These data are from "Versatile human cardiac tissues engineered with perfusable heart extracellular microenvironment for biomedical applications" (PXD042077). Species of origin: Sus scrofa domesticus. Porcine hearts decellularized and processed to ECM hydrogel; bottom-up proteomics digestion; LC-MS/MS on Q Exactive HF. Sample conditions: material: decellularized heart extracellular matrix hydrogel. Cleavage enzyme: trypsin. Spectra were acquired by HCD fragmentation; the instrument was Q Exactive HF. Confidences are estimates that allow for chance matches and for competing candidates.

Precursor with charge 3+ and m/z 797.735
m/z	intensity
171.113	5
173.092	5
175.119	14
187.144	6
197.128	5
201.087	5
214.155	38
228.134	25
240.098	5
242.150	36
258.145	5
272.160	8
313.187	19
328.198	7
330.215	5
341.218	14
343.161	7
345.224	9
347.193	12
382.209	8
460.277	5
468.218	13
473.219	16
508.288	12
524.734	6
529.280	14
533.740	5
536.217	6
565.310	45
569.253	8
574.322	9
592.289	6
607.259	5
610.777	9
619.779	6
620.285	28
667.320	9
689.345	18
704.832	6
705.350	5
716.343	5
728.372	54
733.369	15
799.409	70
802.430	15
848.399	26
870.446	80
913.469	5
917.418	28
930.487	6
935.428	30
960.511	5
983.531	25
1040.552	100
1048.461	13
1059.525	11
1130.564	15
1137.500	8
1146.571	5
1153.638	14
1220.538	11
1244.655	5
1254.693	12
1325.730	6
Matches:
1. (+57.02)-LAAC(+57.02)FLDSMATLGLAAYGYGIR | 75%
Measured neutral mass: 2390.183 Da
Fragment ions: 1040.552: y10+, 870.446: y8+, 799.409: y7+, 728.372: y6+, 565.310: y5+, 214.155: a2+, 242.150: b2+, 935.428: b8+, 917.418: b8-H2O+, 620.285: b5+, 848.399: b7+, 983.531: y9+, 313.187: b3+, 473.219: b4+, 733.369: b6+, 175.119: y1+, 1153.638: y11+, 1048.461: b9-H2O+, 1254.693: y12+, 508.288: y4+, 1220.538: b11-H2O+, 345.224: y3+, 1137.500: b10+, 272.160: int. TLG, 328.198: y3-NH3+, 592.289: a5+, 1325.730: y13+, 536.217: int. C(+57.02)FLD, 171.113: b1+, 173.092: int. AT